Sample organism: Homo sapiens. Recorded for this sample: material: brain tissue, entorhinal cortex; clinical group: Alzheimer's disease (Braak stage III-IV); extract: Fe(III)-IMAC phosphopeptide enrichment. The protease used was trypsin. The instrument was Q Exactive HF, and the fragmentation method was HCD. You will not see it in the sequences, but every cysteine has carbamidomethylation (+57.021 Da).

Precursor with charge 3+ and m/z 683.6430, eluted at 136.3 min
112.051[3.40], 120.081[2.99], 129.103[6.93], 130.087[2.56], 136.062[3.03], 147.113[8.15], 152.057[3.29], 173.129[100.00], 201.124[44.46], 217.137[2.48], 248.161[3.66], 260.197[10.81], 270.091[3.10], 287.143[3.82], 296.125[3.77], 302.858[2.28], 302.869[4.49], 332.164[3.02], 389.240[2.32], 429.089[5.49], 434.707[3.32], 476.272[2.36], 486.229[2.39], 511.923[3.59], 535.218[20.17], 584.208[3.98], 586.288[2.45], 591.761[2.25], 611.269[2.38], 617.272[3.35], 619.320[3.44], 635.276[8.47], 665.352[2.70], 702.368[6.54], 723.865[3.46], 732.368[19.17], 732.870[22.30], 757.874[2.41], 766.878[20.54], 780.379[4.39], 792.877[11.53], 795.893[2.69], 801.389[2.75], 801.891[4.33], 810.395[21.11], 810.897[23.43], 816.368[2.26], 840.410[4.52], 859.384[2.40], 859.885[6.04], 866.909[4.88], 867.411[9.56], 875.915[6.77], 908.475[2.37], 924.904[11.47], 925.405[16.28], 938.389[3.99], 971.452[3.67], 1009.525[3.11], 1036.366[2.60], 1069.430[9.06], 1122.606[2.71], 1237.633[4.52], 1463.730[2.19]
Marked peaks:
* 147.113 = y1
* 260.197 = y2
* 389.240 = y3
* 665.352 = y5
* 780.379 = y6
* 908.475 = y7
* 1009.525 = y8
* 1122.606 = y9
* 1237.633 = y10
* 619.320 = y10^2
* 1463.730 = y12
* 732.368 = y12^2
* 859.384 = y14^2
* 924.904 = y15^2
* 201.124 = b2
* 332.164 = b3
* 635.276 = b11^2
* 129.103 = y1-H2O
* 130.087 = y1-NH3
* 766.878 = y13-H3PO4^2
* 810.395 = y14-H3PO4^2
* 875.915 = y15-H3PO4^2
* 586.288 = b11-H3PO4^2
* 173.129 = a2
* 120.081 = Imm-F
* 732.870 = y12^2+i
* 810.897 = y14-H3PO4^2+i
* 925.405 = y15^2+i
Match: SLMSS[Phospho]PEDLTKDFEELK, 98%
PTMs: phosphorylation on S5; Monoisotopic mass: 2047.9061 Da; Error: +0.5 ppm; Intensity explained: 69%; Protein match: Microtubule-associated protein 1B (MAP1B, P46821); Stretches of unproven order: S1-L2, S4-S5, P6-E7, F13-E14